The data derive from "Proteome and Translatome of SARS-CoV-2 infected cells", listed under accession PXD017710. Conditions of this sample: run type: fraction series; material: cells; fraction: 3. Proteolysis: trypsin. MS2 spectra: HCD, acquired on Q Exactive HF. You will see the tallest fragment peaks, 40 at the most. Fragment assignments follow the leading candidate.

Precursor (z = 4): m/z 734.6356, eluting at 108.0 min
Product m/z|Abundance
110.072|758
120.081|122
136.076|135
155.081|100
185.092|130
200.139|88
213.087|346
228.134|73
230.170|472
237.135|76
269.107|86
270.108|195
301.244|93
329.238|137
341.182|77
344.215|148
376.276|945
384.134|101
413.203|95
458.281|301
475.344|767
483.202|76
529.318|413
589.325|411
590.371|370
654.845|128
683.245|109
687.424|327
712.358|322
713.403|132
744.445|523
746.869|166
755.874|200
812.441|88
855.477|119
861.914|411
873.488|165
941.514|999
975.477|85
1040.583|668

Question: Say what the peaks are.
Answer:
y1 376.276
y2 475.344
y3 590.371
y4 687.424
y4 2+ 344.215
y5 744.445
y6 873.488
b1 329.238
b2 458.281
b3 529.318
b5 713.403
b7 941.514
b8 1040.583
b9 2+ 589.325
b10 2+ 654.845
b11 2+ 712.358
b12 2+ 755.874
b14 2+ 861.914
b16 2+ 975.477
y6-H2O 855.477
b12-H2O 2+ 746.869
a1 301.244
GP internal 155.081
PS internal 185.092
IN-CO internal 200.139
PD internal 213.087
IN internal 228.134
VH internal 237.135
HM internal 269.107
GPD internal 270.108
HMD internal 384.134
PSLD internal 413.203
DVHM internal 483.202
H immonium 110.072
tag ion 230.170

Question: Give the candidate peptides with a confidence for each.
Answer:
1) [TMT6plex]-VEAPSLDVHMDSPDINIEGPDVK[TMT6plex] (99%)

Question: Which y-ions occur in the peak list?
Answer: y1, y2, y3, y4, y5 and y6.

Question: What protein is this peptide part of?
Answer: Neuroblast differentiation-associated protein AHNAK (AHNAK, Q09666), residues 4949 to 4971.